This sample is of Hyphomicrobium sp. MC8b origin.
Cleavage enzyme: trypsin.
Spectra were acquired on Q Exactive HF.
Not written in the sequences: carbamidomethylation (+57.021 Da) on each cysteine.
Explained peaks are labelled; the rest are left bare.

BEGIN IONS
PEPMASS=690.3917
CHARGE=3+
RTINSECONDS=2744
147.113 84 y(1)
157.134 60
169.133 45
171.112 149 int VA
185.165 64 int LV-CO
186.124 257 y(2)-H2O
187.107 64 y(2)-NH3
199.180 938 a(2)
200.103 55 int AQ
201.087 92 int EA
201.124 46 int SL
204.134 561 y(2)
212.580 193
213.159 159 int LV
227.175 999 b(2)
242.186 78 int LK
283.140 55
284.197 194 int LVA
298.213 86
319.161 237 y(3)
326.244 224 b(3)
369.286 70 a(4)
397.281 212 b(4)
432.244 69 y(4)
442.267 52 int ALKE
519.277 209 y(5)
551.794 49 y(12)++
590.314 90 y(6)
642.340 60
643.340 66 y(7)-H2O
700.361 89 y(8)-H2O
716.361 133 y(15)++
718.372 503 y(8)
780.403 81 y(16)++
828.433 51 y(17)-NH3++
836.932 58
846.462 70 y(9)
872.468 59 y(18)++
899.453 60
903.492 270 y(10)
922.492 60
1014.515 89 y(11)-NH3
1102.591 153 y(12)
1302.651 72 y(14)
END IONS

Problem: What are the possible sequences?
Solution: ILVALKEAEAQGKGAASLDGK - high